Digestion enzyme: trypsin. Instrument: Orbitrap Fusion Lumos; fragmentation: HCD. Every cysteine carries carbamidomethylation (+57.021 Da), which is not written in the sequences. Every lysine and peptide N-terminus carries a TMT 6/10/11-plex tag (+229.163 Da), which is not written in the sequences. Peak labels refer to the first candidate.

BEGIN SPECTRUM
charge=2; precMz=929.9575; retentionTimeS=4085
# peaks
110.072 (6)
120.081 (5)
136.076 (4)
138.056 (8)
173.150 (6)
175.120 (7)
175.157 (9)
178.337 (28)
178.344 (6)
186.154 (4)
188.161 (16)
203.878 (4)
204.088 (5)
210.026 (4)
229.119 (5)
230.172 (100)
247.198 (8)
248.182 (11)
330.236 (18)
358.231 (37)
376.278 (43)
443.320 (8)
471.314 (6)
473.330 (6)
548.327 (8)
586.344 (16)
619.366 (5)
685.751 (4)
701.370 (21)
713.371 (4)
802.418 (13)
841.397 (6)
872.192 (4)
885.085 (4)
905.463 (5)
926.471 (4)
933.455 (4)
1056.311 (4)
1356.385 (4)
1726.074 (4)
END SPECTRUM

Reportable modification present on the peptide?
Modifications to report: none.

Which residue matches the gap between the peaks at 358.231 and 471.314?
The difference is 113.083, which corresponds to leucine or isoleucine (L/I), residue mass 113.084.

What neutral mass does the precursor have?
With 1.00728 as the proton mass, (m/z − 1.00728) × 2 = 1857.900 Da.

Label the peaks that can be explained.
376.278: y1, 548.327: y3, 619.366: y4, 926.471: y6, 358.231: b1, 471.314: b2, 586.344: b3, 701.370: b4, 802.418: b5, 933.455: b6, 330.236: a1, 443.320: a2, 905.463: a6, 229.119: int. ID, 120.081: imm(F), 230.172: whole tag

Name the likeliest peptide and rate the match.
QIDDTMFCAGDK 99%

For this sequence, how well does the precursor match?
By calculation the m/z is 929.9576, which means an error of -0.1 ppm.

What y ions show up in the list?
y1, y3, y4 and y6.

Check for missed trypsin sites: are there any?
Zero missed sites.

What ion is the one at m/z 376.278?
Assignment for m/z 376.278: y1, i.e. the last residue (K), charge 1+.